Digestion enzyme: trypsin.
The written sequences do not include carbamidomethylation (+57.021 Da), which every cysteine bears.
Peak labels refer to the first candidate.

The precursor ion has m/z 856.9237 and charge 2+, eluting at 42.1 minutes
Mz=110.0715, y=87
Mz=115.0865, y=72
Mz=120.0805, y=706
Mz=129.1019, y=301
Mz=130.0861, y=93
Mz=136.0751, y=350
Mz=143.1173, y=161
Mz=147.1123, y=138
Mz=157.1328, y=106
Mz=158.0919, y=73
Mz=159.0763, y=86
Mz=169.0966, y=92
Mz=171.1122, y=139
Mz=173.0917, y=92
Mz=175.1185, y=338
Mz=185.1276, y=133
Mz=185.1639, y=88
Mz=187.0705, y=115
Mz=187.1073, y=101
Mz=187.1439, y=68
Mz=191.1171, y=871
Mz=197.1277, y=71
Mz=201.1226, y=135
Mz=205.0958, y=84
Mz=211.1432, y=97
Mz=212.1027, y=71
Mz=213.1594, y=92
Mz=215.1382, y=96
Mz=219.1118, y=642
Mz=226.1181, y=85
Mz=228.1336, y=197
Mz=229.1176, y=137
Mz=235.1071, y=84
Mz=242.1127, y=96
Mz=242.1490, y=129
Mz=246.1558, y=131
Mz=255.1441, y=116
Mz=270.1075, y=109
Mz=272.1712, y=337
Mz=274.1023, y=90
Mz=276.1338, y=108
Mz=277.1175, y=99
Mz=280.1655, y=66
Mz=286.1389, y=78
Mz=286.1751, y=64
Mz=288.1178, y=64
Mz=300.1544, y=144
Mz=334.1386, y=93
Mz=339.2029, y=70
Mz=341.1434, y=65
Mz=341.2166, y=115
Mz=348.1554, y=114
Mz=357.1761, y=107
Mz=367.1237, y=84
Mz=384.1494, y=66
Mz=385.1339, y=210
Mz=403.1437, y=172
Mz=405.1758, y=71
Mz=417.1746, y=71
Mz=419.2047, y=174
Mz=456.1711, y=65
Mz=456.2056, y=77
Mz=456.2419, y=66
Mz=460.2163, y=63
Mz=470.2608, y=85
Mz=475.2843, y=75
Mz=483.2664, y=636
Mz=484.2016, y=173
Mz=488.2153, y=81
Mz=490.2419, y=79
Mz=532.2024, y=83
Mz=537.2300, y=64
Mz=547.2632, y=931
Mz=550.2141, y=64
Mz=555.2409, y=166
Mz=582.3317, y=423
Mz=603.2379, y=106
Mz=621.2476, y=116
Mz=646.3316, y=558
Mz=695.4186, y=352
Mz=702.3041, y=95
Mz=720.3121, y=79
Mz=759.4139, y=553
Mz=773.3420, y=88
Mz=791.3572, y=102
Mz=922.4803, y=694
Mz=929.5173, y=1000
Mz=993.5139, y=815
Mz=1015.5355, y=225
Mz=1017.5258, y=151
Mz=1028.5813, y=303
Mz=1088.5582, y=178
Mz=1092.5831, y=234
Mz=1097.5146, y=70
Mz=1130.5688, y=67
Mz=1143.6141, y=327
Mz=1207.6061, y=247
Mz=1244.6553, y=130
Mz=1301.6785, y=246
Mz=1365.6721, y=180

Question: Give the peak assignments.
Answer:
929.5173 → y9-64
547.2632 → y5
191.1171 → a2
993.5139 → y9
120.0805 → immonium F
922.4803 → y8
219.1118 → b2
483.2664 → y5-64
646.3316 → y6
759.4139 → y7
582.3317 → y6-64
695.4186 → y7-64
136.0751 → immonium Y
175.1185 → y1
272.1712 → y2
1143.6141 → y11-64
1028.5813 → y10-64
1207.6061 → y11
1301.6785 → y13-64
1092.5831 → y10
228.1336 → int(VGA)
1365.6721 → y13
419.2047 → y3
403.1437 → int(EGTN(deam))
143.1173 → int(VA-28)
171.1122 → int(VA)
1244.6553 → y12-64
255.1441 → y2-17
621.2476 → b6
187.0705 → int(EG)
341.2166 → int(LVGA)
348.1554 → b3
270.1075 → int(EGT-18)
603.2379 → b6-18
791.3572 → b8
277.1175 → int(FE)
702.3041 → b7-18
334.1386 → int(FEG)
213.1594 → int(LV)
274.1023 → int(GTN(deam))
773.3420 → b8-18
185.1639 → int(LV-28)
159.0763 → int(GT)
235.1071 → int(AY)
488.2153 → b5-18
490.2419 → y4
720.3121 → b7
286.1389 → int(N(deam)VA)
158.0919 → y1-17
405.1758 → b4
288.1178 → int(EGT)

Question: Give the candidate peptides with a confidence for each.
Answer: AFEGTN(deam)VAYLVGAM(ox)PR
Reliability: high

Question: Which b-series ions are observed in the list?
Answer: b2, b3, b4, b6, b7 and b8.

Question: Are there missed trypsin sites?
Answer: No site was missed.

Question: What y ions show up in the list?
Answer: y1, y2, y3, y4, y5, y6, y7, y8, y9, y10, y11 and y13.